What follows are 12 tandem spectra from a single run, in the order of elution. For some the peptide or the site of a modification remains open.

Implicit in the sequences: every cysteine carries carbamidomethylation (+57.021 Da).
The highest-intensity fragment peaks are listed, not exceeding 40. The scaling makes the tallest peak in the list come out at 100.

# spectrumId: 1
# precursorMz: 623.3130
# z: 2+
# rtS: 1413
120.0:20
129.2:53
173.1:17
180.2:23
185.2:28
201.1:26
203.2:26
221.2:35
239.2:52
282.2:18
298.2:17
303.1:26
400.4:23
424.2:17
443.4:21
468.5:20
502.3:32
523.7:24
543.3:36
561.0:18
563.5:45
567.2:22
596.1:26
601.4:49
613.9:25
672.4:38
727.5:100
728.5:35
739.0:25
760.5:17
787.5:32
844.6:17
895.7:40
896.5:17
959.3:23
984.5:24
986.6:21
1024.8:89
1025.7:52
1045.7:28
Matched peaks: 173.1 (a2) | 201.1 (b2) | 303.1 (y2) | 502.3 (y4) | 601.4 (y5) | 672.4 (y6) | 787.5 (y7) | 844.6 (y8) | 1045.7 (y10)
Top candidate: LSSNGN[Deamidated]AVQAQR
Confidence in the match: high
Cleavages seen: 7 of 11
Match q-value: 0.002
Observed mass: 1244.611 Da

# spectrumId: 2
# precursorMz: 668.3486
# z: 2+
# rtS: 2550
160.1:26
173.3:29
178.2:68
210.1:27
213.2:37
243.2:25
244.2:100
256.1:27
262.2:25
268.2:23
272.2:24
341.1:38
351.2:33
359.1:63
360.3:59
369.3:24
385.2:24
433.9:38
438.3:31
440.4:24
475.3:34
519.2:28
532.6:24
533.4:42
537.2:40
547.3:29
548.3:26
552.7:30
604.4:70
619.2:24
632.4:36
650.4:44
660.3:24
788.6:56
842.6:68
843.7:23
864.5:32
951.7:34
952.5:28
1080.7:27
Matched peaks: 256.1 (b3) | 385.2 (b4) | 475.3 (y4) | 548.3 (b5) | 604.4 (y5) | 788.6 (y7) | 951.7 (y8) | 1080.7 (y9)
Top candidate: AAIEYAIEN[Deamidated]GRK
Confidence in the match: very high
Cleavages seen: 5 of 11
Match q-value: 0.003
Observed mass: 1334.683 Da

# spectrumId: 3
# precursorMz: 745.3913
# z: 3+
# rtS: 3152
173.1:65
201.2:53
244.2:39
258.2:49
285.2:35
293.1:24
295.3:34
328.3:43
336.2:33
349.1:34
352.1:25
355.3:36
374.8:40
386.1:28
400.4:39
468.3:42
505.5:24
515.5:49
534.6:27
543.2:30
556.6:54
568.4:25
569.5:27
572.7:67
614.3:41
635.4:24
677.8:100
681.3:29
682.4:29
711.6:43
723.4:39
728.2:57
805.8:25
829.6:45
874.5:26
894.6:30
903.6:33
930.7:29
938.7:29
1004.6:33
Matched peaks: 173.1 (a2) | 201.2 (b2) | 258.2 (b3) | 400.4 (y3) | 614.3 (y5) | 681.3 (y12++) | 711.6 (y20+++)
Top candidate: TVGVQANTTGQYAAEQTLKPR via the M+1 peak
Confidence in the match: high
Cleavages seen: 6 of 20
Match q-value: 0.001
Observed mass: 2233.152 Da (M+1 peak)

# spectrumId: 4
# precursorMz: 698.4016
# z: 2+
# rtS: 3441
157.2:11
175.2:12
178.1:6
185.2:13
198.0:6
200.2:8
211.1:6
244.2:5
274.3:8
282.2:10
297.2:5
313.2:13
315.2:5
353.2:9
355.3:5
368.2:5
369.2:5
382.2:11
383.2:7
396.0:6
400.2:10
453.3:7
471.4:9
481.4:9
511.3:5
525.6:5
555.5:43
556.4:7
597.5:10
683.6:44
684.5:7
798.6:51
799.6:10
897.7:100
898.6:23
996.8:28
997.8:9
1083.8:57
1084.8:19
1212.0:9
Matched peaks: 157.2 (a2 or y1-H2O) | 175.2 (y1) | 185.2 (b2) | 274.3 (y2) | 313.2 (b3) | 369.2 (y3-H2O) | 382.2 (b4-H2O) | 400.2 (b4) | 471.4 (a5) | 481.4 (b5-H2O) | 555.5 (y5) | 556.4 (y5 iso1) | 597.5 (y11-H2O++) | 683.6 (y6) | 684.5 (y6 iso1) | 798.6 (y7) | 799.6 (y7 iso1) | 897.7 (y8) | 898.6 (y8 iso1) | 996.8 (y9) | 997.8 (y9 iso1) | 1083.8 (y10) | 1084.8 (y10 iso1) | 1212.0 (y11)
Top candidate: LAQSVVDQPALVR
Confidence in the match: very high
Cleavages seen: 9 of 12
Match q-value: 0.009
Observed mass: 1394.789 Da
Cleavage: one end was not made by the enzyme

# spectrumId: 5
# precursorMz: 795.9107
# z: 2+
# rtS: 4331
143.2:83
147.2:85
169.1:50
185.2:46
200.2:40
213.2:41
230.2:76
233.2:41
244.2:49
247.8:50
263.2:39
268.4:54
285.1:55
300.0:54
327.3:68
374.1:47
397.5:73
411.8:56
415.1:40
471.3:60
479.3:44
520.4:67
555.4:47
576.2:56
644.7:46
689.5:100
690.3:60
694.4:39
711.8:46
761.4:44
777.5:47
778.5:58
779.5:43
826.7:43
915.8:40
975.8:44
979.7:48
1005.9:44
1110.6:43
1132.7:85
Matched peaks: 147.2 (y1) | 185.2 (a2) | 213.2 (b2) | 479.3 (y5) | 778.5 (y8) | 979.7 (y11) | 1110.6 (y12)
Top candidate: VLPGLMGGSADLSGSTK via the M+1 peak
Confidence in the match: low
Observed mass: 1589.807 Da (M+1 peak)

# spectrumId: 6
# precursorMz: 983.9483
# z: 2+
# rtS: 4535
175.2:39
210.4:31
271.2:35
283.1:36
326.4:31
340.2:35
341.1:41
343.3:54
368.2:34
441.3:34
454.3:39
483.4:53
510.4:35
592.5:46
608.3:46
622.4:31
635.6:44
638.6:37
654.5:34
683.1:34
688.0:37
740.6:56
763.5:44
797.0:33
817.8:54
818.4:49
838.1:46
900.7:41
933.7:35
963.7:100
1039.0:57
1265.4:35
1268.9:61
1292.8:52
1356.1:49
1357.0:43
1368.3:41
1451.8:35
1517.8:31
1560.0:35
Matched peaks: 340.2 (a3) | 483.4 (b4) | 510.4 (y4) | 638.6 (y5) | 963.7 (y8) | 1268.9 (y11)
Top candidate: FYGDQSGFTPEVQEAYK via the M+1 peak
Confidence in the match: high
Cleavages seen: 5 of 16
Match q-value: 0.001
Observed mass: 1965.882 Da (M+1 peak)

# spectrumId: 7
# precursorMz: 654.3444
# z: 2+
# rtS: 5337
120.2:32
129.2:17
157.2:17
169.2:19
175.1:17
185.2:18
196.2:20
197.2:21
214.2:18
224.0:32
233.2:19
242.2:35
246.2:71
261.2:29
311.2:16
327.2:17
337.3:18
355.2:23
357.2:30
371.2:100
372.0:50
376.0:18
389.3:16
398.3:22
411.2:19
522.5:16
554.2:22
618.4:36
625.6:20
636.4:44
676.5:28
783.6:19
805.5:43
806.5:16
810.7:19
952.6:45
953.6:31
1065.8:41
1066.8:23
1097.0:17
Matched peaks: 120.2 (imm(F)) | 157.2 (y1-H2O) | 175.1 (y1) | 214.2 (a2) | 242.2 (b2) | 246.2 (y2) | 327.2 (a3) | 337.3 (b3-H2O) | 355.2 (b3) | 676.5 (y6) | 805.5 (y7) | 806.5 (y7 iso1) | 952.6 (y8) | 953.6 (y8 iso1) | 1065.8 (y9) | 1066.8 (y9 iso1)
Top candidate: QILFEFAPDAR via the M+1 peak
Confidence in the match: very high
Cleavages seen: 6 of 10
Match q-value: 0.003
Observed mass: 1306.674 Da (M+1 peak)

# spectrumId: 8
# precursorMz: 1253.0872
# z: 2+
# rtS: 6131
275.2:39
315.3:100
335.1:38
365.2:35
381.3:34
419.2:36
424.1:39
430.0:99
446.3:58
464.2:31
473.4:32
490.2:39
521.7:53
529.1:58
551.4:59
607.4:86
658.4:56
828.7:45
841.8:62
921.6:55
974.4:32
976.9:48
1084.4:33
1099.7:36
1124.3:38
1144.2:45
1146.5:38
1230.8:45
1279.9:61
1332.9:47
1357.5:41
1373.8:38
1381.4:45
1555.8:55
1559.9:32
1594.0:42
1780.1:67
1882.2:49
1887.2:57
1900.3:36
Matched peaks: 315.3 (y3) | 464.2 (b4-H2O) | 607.4 (b6-NH3) | 841.8 (y9) | 976.9 (y19++) | 1594.0 (y15) | 1780.1 (y17)
Top candidate: YGFNAATGEYVEDM[Oxidation]VAAGIVDPAK via the M+1 peak
Confidence in the match: high
Cleavages seen: 5 of 23
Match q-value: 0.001
Observed mass: 2504.160 Da (M+1 peak)

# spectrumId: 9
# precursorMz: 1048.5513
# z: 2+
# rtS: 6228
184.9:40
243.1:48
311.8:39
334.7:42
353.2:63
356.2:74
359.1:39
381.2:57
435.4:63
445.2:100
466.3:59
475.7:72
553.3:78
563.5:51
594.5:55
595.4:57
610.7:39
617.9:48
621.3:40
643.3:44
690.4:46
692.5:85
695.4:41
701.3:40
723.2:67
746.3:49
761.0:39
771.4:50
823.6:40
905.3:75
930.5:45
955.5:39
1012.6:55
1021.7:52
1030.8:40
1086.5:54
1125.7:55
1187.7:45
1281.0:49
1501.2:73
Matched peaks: 243.1 (b2) | 466.3 (y4) | 595.4 (y5) | 617.9 (y12++) | 723.2 (y7) | 746.3 (b7)
Top candidate: ELVSPYGDSLLVVGAEGYVK via the M+1 peak
Confidence in the match: low
Observed mass: 2095.088 Da (M+1 peak)

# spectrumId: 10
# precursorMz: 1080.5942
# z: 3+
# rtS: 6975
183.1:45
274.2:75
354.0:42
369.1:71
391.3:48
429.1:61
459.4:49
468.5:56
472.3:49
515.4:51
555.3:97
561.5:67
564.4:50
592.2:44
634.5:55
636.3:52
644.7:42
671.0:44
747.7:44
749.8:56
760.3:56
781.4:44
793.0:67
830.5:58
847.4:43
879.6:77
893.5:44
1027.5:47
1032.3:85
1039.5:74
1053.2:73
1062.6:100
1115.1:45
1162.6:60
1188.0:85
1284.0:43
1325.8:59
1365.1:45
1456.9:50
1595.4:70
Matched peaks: -
Top candidate: none found
Observed mass: 3238.761 Da

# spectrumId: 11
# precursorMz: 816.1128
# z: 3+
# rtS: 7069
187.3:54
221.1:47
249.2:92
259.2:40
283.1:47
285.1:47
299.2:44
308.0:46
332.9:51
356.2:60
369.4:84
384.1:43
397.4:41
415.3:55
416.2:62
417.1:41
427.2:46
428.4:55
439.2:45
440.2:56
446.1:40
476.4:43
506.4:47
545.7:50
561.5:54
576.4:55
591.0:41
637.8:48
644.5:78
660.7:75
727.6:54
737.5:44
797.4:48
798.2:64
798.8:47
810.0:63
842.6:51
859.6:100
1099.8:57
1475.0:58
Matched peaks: 416.2 (y4) | 644.5 (y6) | 737.5 (b13++) | 810.0 (precursor-H2O+++) | 859.6 (y8)
Top candidate: YTLELVDKSPDVLLNTLDALGR via the M+1 peak
Confidence in the match: very low
Observed mass: 2445.317 Da (M+1 peak)

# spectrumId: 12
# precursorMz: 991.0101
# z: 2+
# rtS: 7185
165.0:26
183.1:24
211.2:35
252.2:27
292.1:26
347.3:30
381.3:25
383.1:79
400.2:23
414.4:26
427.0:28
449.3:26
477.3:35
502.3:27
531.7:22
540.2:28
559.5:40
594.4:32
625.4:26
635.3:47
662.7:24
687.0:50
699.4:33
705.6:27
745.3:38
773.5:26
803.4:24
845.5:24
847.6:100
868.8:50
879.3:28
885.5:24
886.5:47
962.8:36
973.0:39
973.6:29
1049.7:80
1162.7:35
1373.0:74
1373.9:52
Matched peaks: 635.3 (y5) | 687.0 (y12++) | 705.6 (b6) | 847.6 (y7) | 962.8 (y8) | 1049.7 (y9) | 1162.7 (y10) | 1373.0 (y12) | 1373.9 (y12 iso1)
Top candidate: YSLPFPLLSDPDAEFLR via the M+1 peak
Confidence in the match: high
Cleavages seen: 7 of 16
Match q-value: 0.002
Observed mass: 1980.006 Da (M+1 peak)

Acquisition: enzyme=trypsin. The experiment used HCD for fragmentation. Fragment m/z values are accurate only to about 0.5.